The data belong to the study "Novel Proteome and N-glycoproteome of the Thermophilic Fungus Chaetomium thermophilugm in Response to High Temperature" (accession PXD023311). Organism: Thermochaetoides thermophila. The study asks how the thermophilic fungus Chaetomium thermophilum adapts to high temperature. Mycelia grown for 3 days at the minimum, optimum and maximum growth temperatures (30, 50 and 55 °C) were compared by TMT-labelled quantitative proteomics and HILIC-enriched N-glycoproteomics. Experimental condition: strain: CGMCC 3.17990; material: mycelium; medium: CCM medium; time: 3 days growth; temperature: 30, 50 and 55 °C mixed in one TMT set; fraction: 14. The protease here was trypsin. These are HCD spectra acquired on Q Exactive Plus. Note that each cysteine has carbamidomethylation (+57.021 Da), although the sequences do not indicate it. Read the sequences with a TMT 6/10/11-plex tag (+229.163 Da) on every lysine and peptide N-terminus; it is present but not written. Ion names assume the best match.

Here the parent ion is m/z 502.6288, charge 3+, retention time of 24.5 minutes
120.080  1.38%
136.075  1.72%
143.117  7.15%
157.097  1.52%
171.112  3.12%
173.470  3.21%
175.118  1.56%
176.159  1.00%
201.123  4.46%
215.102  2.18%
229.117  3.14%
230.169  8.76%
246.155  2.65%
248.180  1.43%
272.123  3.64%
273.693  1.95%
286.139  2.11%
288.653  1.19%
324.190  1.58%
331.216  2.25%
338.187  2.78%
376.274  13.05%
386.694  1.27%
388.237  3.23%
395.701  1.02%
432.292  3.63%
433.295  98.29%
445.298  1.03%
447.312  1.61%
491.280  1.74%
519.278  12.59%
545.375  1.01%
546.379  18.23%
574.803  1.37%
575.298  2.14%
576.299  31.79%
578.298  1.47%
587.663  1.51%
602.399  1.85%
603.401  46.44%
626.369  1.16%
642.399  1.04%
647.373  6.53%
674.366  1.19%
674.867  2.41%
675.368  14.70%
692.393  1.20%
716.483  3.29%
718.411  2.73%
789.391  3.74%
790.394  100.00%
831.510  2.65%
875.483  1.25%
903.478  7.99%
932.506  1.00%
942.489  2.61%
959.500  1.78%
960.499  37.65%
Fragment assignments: 376.274: y1 | 433.295: y2 | 546.379: y3 | 273.693: y3^2+ | 603.401: y4 | 716.483: y5 | 831.510: y6 | 331.216: b1 | 388.237: b2 | 519.278: b3 | 576.299: b4 | 675.368: b5 | 790.394: b6 | 903.478: b7 | 960.499: b8 | 942.489: b8-H2O | 491.280: a3 | 647.373: a5 | 875.483: a7 | 932.506: a8 | 143.117: int LG-CO | 157.097: int GV | 171.112: int LG | 201.123: int DL-CO | 215.102: int VD | 229.117: int DL | 272.123: int GVD | 286.139: int DLG | 230.169: tag ion
Likeliest peptide: TGMGVDLGLGK
Certainty: almost certain
Elemental formula: C60[13C]8H118N14[15N]2O19S
Share of listed intensity explained: 90%
Cleavages seen: 10 of 10
From protein: MYND-type domain-containing protein (CTHT_0062990, G0SE98)
Taxon: Chaetomium thermophilum
Observed mass: 1504.865 Da